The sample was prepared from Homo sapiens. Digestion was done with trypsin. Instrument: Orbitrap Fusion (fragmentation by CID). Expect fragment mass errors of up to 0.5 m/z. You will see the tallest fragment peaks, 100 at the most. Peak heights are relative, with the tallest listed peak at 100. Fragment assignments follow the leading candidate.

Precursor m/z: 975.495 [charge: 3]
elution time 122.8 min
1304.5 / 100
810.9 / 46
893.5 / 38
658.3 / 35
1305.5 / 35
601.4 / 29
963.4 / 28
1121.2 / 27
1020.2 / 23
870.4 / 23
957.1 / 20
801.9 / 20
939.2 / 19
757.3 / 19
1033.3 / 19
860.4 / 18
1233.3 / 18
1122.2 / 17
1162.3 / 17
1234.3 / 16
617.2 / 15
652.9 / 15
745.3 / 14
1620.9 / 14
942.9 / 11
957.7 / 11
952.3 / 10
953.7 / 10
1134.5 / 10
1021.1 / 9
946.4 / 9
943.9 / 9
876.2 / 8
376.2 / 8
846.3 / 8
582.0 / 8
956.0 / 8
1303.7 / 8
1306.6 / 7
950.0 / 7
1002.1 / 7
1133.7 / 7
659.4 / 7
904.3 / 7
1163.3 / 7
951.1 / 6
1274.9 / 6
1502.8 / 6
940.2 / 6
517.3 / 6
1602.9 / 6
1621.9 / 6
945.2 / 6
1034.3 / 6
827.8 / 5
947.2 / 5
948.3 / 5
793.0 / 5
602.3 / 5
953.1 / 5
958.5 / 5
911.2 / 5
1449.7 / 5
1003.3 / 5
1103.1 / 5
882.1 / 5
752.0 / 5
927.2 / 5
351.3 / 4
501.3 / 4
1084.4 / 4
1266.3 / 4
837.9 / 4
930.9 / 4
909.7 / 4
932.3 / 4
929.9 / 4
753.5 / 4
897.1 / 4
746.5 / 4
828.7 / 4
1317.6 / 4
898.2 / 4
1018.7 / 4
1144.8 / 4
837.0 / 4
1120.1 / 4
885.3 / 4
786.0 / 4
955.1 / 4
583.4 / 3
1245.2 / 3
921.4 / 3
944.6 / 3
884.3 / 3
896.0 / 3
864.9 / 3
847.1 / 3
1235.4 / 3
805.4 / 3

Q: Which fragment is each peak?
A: 376.2 -> y1 +K(+229.16); 601.4 -> y3 +PQ; 658.3 -> y4 +G; 745.3 -> y5 +S; 860.4 -> y6 +D; 1020.2 -> y7 +C(+57.02); 1121.2 -> y8 +T; 1620.9 -> y13; 810.9 -> y13²⁺; 946.4 -> y16²⁺ +EAA; 1084.4 -> y18²⁺ +LY; 757.3 -> b5; 870.4 -> b6 +L; 1304.5 -> b10; 652.9 -> b10²⁺; 1502.8 -> b12 +PT; 801.9 -> y13-H2O²⁺; 893.5 -> b15-H2O²⁺; 846.3 -> y14²⁺ or b14²⁺; 1033.3 -> b7 or b17²⁺; 1134.5 -> a8 or b19²⁺; 1162.3 -> b8 or b20²⁺; 1233.3 -> b9 or y21²⁺; 602.3 -> y3 isotope; 659.4 -> y4 isotope; 1021.1 -> y7 isotope; 1122.2 -> y8 isotope; 1305.5 -> b10 isotope; 1621.9 -> y13 isotope

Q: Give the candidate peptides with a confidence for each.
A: (+229.16)-DNQGILYEAAPTSTLTC(+57.02)DSGPQK(+229.16) (confident, 99%)

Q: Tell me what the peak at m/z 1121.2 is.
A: m/z 1121.2 corresponds to y8, i.e. the last 8 residues (TCDSGPQK), charge 1+.

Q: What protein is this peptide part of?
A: Serine/threonine-protein kinase VRK3 (VRK3, Q8IV63), residues 175 to 197.

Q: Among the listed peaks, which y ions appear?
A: y1, y3, y4, y5, y6, y7, y8, y13, y16 and y18.